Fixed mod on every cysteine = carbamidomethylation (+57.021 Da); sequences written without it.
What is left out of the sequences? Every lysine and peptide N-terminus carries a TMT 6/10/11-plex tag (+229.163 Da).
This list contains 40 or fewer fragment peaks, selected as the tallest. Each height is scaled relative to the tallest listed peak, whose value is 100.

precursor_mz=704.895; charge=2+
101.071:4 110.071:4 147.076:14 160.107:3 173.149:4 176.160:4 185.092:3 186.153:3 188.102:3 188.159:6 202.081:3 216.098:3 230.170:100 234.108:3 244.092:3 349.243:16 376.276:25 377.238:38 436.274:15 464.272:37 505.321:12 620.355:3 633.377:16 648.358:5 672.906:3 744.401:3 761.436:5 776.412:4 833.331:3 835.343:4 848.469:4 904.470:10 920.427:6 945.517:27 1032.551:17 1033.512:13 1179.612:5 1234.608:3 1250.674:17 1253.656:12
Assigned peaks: y(1) = 376.276 | y(2) = 505.321 | y(3) = 633.377 | y(4) = 761.436 | y(5) = 848.469 | y(6) = 945.517 | y(7) = 1032.551 | b(1) = 377.238 | b(2) = 464.272 | b(4) = 648.358 | b(5) = 776.412 | b(6) = 904.470 | b(7) = 1033.512 | y(4)-NH3 = 744.401 | a(1) = 349.243 | a(2) = 436.274 | SP internal = 185.092 | SQ-CO internal = 188.102 | SQ internal = 216.098 | imm. Q = 101.071 | whole tag = 230.170
Best match: FSPSQQEK
Probability: 99%
Theoretical neutral mass: 1407.7764 Da
Share of listed intensity explained: 78%
Backbone bonds with an ion: 7 of 7

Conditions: Species sampled: Homo sapiens. The sample: material: lysate mix of HEK293, K-562, HepG2 cells and placenta; method: kinobeads pull-down, TMT labelled. The protease here was trypsin.